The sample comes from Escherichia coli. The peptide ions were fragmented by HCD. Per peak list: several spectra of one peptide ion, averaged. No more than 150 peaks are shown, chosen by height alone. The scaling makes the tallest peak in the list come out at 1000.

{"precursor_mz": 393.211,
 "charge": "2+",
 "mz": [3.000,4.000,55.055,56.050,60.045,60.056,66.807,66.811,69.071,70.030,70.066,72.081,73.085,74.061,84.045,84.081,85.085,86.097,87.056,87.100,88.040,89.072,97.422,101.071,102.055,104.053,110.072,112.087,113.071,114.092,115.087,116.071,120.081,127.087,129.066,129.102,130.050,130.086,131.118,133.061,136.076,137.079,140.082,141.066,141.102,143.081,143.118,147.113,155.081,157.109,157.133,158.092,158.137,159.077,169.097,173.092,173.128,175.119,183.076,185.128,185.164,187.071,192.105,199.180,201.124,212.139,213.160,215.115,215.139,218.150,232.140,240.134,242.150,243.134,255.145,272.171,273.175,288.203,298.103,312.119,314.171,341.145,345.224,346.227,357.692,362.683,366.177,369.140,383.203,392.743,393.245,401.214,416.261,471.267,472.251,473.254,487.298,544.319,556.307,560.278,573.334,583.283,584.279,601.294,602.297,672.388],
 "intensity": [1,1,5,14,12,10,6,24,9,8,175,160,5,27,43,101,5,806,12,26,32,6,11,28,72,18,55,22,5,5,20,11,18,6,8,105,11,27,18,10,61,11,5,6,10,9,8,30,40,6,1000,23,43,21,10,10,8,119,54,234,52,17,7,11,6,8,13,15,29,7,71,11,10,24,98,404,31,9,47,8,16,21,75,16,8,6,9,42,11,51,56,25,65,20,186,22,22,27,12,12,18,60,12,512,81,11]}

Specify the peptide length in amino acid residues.
A total of 7 residues.

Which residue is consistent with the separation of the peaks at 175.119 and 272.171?
Here the gap is 97.052, a match for proline (P) with its residue mass of 97.053.

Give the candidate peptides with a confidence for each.
AIEAEPR
Confidence: near certain

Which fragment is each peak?
70.066: imm(P), 84.045: imm(E-18), 86.097: imm(L/I), 87.100: imm(L/I) 13C, 102.055: imm(E), 112.087: imm(R-17), 157.109: y1-18, 157.133: a2, 158.092: y1-17, 158.137: a2 13C, 175.119: y1, 185.128: b2, 215.139: int(IE-28), 243.134: int(IE), 255.145: y2-17, 272.171: y2, 273.175: y2 13C, 314.171: b3, 357.692: y6(2+), 383.203: y3-18, 401.214: y3, 472.251: y4, 473.254: y4 13C, 583.283: y5-18, 584.279: y5-18 13C, 601.294: y5, 602.297: y5 13C

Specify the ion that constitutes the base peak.
The ion a2 gives the peak at m/z 157.133; it corresponds to the first 2 residues (AI), charge 1+, minus CO.